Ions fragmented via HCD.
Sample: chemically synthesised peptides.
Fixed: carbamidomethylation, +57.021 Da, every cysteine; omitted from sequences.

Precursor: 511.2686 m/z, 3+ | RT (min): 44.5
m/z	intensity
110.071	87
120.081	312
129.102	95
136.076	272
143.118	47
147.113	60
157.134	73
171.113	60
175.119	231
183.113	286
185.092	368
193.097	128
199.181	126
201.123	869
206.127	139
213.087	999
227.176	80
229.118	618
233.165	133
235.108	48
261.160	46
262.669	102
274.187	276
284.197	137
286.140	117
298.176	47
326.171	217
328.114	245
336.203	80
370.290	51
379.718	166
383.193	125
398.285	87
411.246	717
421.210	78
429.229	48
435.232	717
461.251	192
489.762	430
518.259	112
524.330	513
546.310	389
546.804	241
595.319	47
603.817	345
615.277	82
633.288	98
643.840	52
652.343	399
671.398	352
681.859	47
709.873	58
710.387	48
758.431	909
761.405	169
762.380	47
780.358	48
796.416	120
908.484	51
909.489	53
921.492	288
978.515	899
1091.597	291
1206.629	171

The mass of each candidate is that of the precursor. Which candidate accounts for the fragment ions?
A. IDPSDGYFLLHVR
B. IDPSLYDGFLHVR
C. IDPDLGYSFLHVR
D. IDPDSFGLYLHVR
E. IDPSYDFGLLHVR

C: IDPDLGYSFLHVR.

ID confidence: 99%
Marked peaks: 175.119 -> y1; 274.187 -> y2; 411.246 -> y3; 206.127 -> y3^2+; 524.330 -> y4; 262.669 -> y4^2+; 671.398 -> y5; 336.203 -> y5^2+; 758.431 -> y6; 379.718 -> y6^2+; 921.492 -> y7; 461.251 -> y7^2+; 978.515 -> y8; 489.762 -> y8^2+; 1091.597 -> y9; 1206.629 -> y10; 603.817 -> y10^2+; 652.343 -> y11^2+; 435.232 -> y11^3+; 229.118 -> b2; 326.171 -> b3; 201.123 -> a2; 298.176 -> a3; 143.118 -> internal LG-CO; 171.113 -> internal LG; 185.092 -> internal DP-CO; 213.087 -> internal DP; 233.165 -> internal FL-CO; 235.108 -> internal SF; 261.160 -> internal FL; 286.140 -> internal DLG; 328.114 -> internal DPD; 383.193 -> internal PDLG; 421.210 -> internal LGYS; 633.288 -> internal PDLGYS; 110.071 -> imm H; 120.081 -> imm F; 136.076 -> imm Y